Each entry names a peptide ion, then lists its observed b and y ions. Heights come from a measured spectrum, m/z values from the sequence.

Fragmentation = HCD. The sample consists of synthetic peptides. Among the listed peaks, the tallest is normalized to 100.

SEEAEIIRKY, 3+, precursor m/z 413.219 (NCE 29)
[182.081]=18.7 <y1>
[217.082]=100.0 <b2>
[233.642]=0.7 <y3++>
[290.184]=6.3 <y4++>
[310.176]=13.6 <y2>
[346.124]=7.2 <b3>
[346.726]=42.2 <y5++>
[411.248]=32.7 <y6++>
[417.162]=2.7 <b4>
[446.766]=84.8 <y7++>
[466.277]=40.8 <y3>
[511.287]=95.9 <y8++>
[528.788]=0.5 <b9++>
[546.204]=1.2 <b5>
[575.809]=20.6 <y9++>
[579.361]=71.0 <y4>
[692.445]=46.9 <y5>
[821.488]=32.7 <y6>
[892.525]=13.1 <y7>
[1021.568]=0.6 <y8>

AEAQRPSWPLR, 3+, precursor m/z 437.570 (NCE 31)
[175.119]=14.7 <y1>
[193.132]=1.7 <y3++>
[201.087]=13.1 <b2>
[272.124]=0.4 <b3>
[288.203]=2.0 <y2>
[378.214]=1.3 <y6++>
[385.256]=13.2 <y3>
[456.264]=2.9 <y7++>
[520.293]=10.3 <y8++>
[555.812]=100.0 <y9++>
[571.335]=1.7 <y4>
[620.333]=26.4 <y10++>
[658.367]=2.2 <y5>
[740.369]=0.9 <b7>
[755.420]=16.3 <y6>

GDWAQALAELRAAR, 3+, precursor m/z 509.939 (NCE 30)
[173.056]=2.9 <b2>
[175.119]=3.8 <y1>
[246.156]=0.2 <y2>
[293.693]=5.1 <y5++>
[317.193]=0.8 <y3>
[358.214]=2.1 <y6++>
[359.135]=10.2 <b3>
[393.733]=6.0 <y7++>
[430.172]=5.3 <b4>
[450.275]=15.1 <y8++>
[485.793]=44.9 <y9++>
[549.823]=88.7 <y10++>
[558.231]=0.8 <b5>
[585.341]=100.0 <y11++>
[629.268]=0.6 <b6>
[678.381]=18.8 <y12++>
[715.421]=0.3 <y6>
[742.352]=0.3 <b7>
[786.458]=0.5 <y7>